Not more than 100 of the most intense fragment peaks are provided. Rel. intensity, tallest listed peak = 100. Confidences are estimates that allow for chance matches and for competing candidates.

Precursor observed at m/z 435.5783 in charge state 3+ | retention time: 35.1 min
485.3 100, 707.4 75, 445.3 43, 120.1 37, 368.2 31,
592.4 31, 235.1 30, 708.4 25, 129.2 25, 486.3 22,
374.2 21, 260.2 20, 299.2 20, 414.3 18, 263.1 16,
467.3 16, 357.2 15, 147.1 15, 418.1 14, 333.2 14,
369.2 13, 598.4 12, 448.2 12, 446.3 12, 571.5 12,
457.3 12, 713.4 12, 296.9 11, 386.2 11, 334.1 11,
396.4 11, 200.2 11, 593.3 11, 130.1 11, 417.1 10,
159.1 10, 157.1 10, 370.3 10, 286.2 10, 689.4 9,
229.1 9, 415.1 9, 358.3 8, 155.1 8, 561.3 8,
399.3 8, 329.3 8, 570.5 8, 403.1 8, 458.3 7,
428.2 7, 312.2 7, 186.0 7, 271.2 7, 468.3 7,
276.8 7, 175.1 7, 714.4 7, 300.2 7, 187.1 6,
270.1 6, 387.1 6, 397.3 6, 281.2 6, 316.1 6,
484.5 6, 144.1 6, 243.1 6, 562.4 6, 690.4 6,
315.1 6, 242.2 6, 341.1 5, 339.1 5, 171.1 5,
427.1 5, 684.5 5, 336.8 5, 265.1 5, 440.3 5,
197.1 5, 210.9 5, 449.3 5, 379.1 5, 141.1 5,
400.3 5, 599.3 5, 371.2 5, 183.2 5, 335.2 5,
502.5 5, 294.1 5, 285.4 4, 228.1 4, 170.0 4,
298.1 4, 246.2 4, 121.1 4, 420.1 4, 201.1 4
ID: KAVDAIDFANLK
Confidence: 0.99
PTMs: none
Molecular formula: C59H97N15O18
Precursor error: -0.4 ppm
Matched intensity: 51%
From protein: cellulase (Ccel_0286, B8I593)
Species: Ruminiclostridium cellulolyticum
Measured neutral mass: 1303.713 Da
Fragment assignments: 147.1 -> y1, 260.2 -> y2, 374.2 -> y3, 445.3 -> y4, 592.4 -> y5, 296.9 -> y5++, 707.4 -> y6, 200.2 -> b2, 299.2 -> b3, 414.3 -> b4, 485.3 -> b5, 598.4 -> b6, 713.4 -> b7, 129.2 -> y1-H2O, 183.2 -> b2-NH3, 281.2 -> b3-H2O, 467.3 -> b5-H2O, 271.2 -> a3, 386.2 -> a4, 357.2 -> b7++ or y3-NH3, 457.3 -> a5 or b9-H2O++, 120.1 -> immonium F, 486.3 -> b5 isotope, 593.3 -> y5 isotope, 599.3 -> b6 isotope, 708.4 -> y6 isotope, 714.4 -> b7 isotope

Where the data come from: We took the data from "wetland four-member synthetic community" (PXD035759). Recorded for this sample: organism: Ruminiclostridium cellulolyticum + Desulfovibrio vulgaris + Methanospirillum hungatei + Methanosaeta concilii; strain: H10 + Hildenborough + JF-1 + GP6; material: cells (quad-culture cell pellet); medium: modified VM medium with 10 g/L cellulose. Cleavage enzyme: trypsin. Instrument and fragmentation method: LTQ Orbitrap Elite, HCD. Fragments were measured at unit resolution, so match them within 0.5 m/z.